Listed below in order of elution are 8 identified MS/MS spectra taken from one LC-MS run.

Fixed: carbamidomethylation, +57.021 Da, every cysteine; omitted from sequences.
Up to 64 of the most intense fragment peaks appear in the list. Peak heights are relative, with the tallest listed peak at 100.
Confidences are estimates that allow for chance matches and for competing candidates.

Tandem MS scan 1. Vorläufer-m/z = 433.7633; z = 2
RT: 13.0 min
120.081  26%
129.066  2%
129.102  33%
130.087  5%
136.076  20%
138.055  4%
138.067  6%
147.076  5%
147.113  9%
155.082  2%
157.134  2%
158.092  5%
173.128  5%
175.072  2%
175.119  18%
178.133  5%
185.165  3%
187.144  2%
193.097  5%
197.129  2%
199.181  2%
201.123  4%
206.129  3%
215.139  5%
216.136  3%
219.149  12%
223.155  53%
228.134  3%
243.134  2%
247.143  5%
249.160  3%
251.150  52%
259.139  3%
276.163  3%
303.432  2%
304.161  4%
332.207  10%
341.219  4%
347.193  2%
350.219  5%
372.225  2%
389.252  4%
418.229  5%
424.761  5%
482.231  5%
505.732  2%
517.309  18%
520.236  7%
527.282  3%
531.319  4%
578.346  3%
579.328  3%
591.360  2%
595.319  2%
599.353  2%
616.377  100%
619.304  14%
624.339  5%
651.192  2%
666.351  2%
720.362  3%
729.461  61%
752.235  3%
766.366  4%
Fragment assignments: 158.09 y1-NH3; 175.12 y1; 187.14 LT-CO internal; 197.13 LT-H2O internal; 215.14 LT internal; 223.16 a2; 228.13 VQ internal; 251.15 b2; 259.14 y2-NH3; 276.16 y2; 332.21 b3-H2O; 341.22 LVQ internal; 350.22 b3; 372.23 y3-NH3; 389.25 y3; 424.76 prec-H2O^2; 517.31 y4; 591.36 b5; 599.35 y5-NH3; 616.38 y5; 729.46 y6
Leading candidate: HLVQLTR
Match probability: 99%
Modifications: none | Error: -1.5 ppm | Residues whose order the peaks leave open: none

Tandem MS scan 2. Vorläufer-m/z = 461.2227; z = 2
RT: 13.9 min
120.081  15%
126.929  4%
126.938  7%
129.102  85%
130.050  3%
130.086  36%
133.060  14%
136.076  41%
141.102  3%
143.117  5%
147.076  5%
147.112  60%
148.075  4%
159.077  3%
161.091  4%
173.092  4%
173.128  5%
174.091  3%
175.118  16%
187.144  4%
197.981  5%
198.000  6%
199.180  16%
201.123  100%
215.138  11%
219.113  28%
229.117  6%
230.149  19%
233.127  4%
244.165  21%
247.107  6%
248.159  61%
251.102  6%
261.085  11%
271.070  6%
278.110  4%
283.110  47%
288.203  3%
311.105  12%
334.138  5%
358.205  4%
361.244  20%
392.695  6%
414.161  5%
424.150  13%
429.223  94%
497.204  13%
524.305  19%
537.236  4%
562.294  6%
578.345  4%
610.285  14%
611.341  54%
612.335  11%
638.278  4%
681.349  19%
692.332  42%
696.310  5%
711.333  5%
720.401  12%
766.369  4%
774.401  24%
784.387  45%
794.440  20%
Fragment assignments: 129.10 y1-H2O; 130.09 y1-NH3; 136.08 immonium Y; 147.11 y1; 230.15 y2-H2O; 247.11 b2-CH4SO; 248.16 y2; 283.11 a2; 311.11 b2; 334.14 b3-CH4SO; 361.24 y3; 429.22 prec-CH4SO^2; 497.20 b4-CH4SO; 524.31 y4; 610.29 b5-CH4SO; 611.34 y5; 711.33 b6-CH4SO; 774.40 y6
Leading candidate: M[Oxidation]YSYITK
Match probability: 99%
Modifications: oxidation on M1 | Error: -0.6 ppm | Species: Stylophora pistillata | Residues whose order the peaks leave open: none

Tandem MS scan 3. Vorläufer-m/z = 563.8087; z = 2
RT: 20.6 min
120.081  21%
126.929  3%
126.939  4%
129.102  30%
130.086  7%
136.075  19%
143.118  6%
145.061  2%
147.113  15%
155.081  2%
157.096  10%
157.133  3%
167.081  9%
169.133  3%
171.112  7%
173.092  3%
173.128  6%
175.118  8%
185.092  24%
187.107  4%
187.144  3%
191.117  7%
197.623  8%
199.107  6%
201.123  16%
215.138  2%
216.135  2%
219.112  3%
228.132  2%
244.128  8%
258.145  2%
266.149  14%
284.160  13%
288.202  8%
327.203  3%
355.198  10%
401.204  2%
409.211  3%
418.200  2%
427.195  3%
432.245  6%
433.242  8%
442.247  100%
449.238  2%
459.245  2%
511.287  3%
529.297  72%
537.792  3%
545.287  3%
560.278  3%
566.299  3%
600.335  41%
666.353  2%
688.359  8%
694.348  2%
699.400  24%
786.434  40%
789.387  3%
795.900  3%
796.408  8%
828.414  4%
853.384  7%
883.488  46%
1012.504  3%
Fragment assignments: 129.10 y1-H2O; 130.09 y1-NH3; 143.12 VA-CO internal; 145.06 b2; 147.11 y1; 157.10 GV internal; 167.08 PS-H2O internal; 171.11 VA internal; 185.09 PS internal; 187.11 SV internal; 216.14 a3; 244.13 b3; 258.15 SVA internal; 266.15 APP internal; 284.16 VPS internal; 355.20 PSVA internal; 432.25 y4; 433.24 y9-H2O^2; 442.25 y9^2; 511.29 y5-H2O; 529.30 y5; 600.34 y6; 699.40 y7; 786.43 y8; 883.49 y9
Leading candidate: SGVPSVAPPSTK
Match probability: 99%
Modifications: none | Error: -0.1 ppm | Species: Stylophora pistillata | Residues whose order the peaks leave open: S1-G2, P9-T11

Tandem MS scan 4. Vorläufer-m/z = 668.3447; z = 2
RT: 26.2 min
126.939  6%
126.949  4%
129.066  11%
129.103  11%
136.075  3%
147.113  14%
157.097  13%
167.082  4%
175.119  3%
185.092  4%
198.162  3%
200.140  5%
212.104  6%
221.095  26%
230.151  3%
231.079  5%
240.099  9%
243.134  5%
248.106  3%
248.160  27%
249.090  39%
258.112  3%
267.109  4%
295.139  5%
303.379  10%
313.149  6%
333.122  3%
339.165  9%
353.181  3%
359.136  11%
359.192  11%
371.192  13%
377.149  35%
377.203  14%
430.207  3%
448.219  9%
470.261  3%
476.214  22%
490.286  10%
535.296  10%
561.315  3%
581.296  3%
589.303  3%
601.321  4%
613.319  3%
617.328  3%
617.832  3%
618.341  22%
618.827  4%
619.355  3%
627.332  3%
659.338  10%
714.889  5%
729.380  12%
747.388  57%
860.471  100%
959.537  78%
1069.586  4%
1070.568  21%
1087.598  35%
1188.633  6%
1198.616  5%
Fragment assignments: 129.10 y1-H2O; 147.11 y1; 185.09 b2-CH4SO; 221.10 a2; 230.15 y2-H2O; 231.08 b2-H2O; 243.13 IE internal; 248.16 y2; 249.09 b2; 313.15 b3-CH4SO; 353.18 IEQ-H2O internal; 359.14 b3-H2O; 359.19 y3-H2O; 371.19 IEQ internal; 377.15 b3; 377.20 y3; 448.22 a4; 470.26 QVIE internal; 476.21 b4; 490.29 y4; 535.30 y9-H2O^2; 589.30 b5; 601.32 y5-NH3; 618.34 y5; 659.34 prec-H2O^2; 729.38 y6-H2O; 747.39 y6; 860.47 y7; 959.54 y8; 1069.59 y9-H2O; 1070.57 y9-NH3; 1087.60 y9; 1188.63 y10
Leading candidate: M[Oxidation]TQVIEQLETK
Match probability: 99%
Modifications: oxidation on M1 | Error: -0.2 ppm | Species: Stylophora pistillata | Residues whose order the peaks leave open: none

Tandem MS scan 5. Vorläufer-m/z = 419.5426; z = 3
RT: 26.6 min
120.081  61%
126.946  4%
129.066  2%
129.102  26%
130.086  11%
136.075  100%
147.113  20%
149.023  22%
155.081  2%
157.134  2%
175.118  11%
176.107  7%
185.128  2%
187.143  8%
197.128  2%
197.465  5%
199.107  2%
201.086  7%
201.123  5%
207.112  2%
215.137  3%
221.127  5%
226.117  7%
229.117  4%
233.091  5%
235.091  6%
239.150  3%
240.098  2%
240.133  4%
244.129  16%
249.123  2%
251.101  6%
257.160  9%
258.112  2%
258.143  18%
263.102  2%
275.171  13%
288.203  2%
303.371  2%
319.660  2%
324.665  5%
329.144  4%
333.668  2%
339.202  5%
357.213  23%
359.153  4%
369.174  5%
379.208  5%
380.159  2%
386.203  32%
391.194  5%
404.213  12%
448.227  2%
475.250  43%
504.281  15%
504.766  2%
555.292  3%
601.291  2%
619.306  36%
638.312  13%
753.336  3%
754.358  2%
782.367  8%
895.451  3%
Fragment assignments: 120.08 immonium F; 129.10 y1-H2O; 130.09 y1-NH3; 136.08 immonium Y; 147.11 y1; 201.09 AE internal; 201.12 DL-CO internal; 226.12 b2-H2O; 229.12 DL internal; 244.13 b2; 257.16 y2-H2O; 258.14 y2-NH3; 263.10 FD internal; 275.17 y2; 319.66 y5^2; 329.14 AEQ internal; 339.20 b3-H2O; 357.21 b3; 386.20 y3-H2O; 404.21 y3; 475.25 y4; 504.28 b4; 601.29 b5-H2O; 619.31 b5; 638.31 y5; 753.34 y6; 782.37 b6
Leading candidate: KDLFDYAEQK
Match probability: 99%
Modifications: none | Error: -2.0 ppm | Species: Stylophora pistillata | Residues whose order the peaks leave open: K1-D2

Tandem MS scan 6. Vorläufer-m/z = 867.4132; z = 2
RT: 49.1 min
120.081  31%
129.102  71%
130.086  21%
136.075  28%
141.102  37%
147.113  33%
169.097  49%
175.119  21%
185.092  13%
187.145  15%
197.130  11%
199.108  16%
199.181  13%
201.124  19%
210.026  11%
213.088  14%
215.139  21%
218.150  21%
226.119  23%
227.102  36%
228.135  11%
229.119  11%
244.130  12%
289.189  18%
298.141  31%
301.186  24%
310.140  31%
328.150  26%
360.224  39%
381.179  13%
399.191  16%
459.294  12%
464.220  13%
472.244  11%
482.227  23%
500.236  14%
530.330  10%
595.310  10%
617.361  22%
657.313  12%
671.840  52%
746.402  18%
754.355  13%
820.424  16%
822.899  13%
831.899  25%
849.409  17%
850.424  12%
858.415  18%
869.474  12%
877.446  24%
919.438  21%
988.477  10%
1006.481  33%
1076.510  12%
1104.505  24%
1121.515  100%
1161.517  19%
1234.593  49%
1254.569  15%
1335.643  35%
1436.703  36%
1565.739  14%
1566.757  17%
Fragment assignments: 129.10 y1-H2O; 130.09 y1-NH3; 141.10 a2; 147.11 y1; 169.10 b2; 187.15 TL-CO internal; 197.13 TL-H2O internal; 199.11 PE-CO internal; 201.12 y2-NH3; 215.14 TL internal; 218.15 y2; 227.10 PE internal; 229.12 LD internal; 289.19 y3; 298.14 b3; 310.14 PET-H2O internal; 328.15 PET internal; 360.22 y4; 381.18 b4-H2O; 399.19 b4; 459.29 y5; 472.24 a5; 482.23 b5-H2O; 500.24 b5; 530.33 y6; 595.31 b6-H2O; 617.36 y7; 657.31 PETTLD internal; 746.40 y8; 822.90 y16-H2O^2; 831.90 y16^2; 858.42 prec-H2O^2; 877.45 y9; 988.48 y10-H2O; 1006.48 y10; 1104.51 y11-NH3; 1121.52 y11; 1234.59 y12; 1335.64 y13; 1436.70 y14; 1565.74 y15
Leading candidate: APETTLDEMESAVAAAK
Match probability: 99%
Modifications: none | Error: -4.1 ppm | Species: Stylophora pistillata | Residues whose order the peaks leave open: none

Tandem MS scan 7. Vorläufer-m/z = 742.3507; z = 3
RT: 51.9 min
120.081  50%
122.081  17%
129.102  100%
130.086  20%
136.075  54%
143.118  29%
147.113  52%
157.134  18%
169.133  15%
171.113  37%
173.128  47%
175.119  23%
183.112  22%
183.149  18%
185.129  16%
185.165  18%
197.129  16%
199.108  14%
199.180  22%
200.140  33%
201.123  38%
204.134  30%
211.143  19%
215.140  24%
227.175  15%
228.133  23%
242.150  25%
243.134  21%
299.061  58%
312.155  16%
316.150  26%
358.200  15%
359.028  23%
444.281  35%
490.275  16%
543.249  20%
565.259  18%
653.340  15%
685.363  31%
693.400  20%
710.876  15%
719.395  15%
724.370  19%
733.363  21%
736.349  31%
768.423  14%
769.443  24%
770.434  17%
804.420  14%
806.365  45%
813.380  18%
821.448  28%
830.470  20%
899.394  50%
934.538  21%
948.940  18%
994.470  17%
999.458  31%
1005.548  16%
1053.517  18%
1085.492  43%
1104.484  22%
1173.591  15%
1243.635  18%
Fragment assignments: 120.08 immonium F; 129.10 y1-H2O; 130.09 y1-NH3; 147.11 y1; 200.14 a2; 204.13 y2; 228.13 b2; 312.16 b3-NH3; 733.36 y13^2; 736.35 prec-H2O^3; 813.38 y14^2; 899.39 y16^2; 948.94 y17^2; 999.46 y18^2; 1104.48 b10
Leading candidate: QVTVGDCNTERPGFLDMTGK
Match probability: 90%
Modifications: only the fixed ones | Error: +2.3 ppm | Species: Stylophora pistillata | Residues whose order the peaks leave open: Q1-V2, G5-D6, N8-E10, R11-T18

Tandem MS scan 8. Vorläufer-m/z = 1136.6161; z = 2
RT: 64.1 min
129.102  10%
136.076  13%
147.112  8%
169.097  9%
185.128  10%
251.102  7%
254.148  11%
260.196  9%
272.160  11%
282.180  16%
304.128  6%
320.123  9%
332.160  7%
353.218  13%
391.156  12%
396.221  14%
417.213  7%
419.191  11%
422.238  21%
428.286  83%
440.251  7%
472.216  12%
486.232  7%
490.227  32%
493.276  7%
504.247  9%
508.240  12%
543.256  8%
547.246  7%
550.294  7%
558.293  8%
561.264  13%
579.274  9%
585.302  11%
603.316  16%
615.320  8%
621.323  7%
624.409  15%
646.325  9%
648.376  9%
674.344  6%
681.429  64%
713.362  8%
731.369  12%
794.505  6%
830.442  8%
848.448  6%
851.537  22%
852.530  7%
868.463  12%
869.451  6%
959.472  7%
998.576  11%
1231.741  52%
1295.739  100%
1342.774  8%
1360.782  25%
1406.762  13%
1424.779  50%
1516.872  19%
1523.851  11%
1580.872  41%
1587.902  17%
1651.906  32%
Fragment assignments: 129.10 y1-H2O; 136.08 immonium Y; 147.11 y1; 169.10 PA internal; 185.13 b2; 251.10 SY internal; 254.15 b3-H2O; 260.20 y2; 272.16 b3; 282.18 PAI internal; 417.21 b4-H2O; 428.29 y4; 504.25 b5-H2O; 603.32 b6-H2O; 615.32 PSIM[Oxidation]GI internal; 621.32 b6; 624.41 y6; 648.38 y13^2; 674.34 b7-H2O; 681.43 y7; 731.37 b8-H2O; 830.44 b9-H2O; 848.45 b9; 851.54 y9; 998.58 y10; 1231.74 y13-CH4SO; 1295.74 y13; 1360.78 y14-CH4SO; 1406.76 y14-H2O; 1424.78 y14; 1516.87 y16-CH4SO; 1523.85 y15; 1580.87 y16; 1587.90 y17-CH4SO; 1651.91 y17
Leading candidate: IASYSVAGVEPSIM[Oxidation]GIGPVPAIK
Match probability: 99%
Modifications: oxidation on M14 | Error: -0.4 ppm | Species: Stylophora pistillata | Residues whose order the peaks leave open: I1-A2, Y4-V6, P11-I13, G15-I16, P18-V19, P20-A21

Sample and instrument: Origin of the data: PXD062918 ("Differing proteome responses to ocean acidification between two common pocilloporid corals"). The sample material stems from Stylophora pistillata. The study asks how two pocilloporid corals, Stylophora pistillata and Pocillopora damicornis, adjust their proteomes to ocean acidification. Colonies were kept for about two months in seawater at control (~480 ppm), moderate (~940 ppm) or high (~2800 ppm) pCO2, and whole-body tissue was analysed by label-free quantitative proteomics with three or more replicates per species and treatment. Sample conditions: material: whole body tissue; treatment: seawater pCO2 ~940 ppm; time: 62 days; medium: seawater at 28 C; method: Q Exactive HF, label-free. Enzyme: trypsin. Fragmentation by HCD.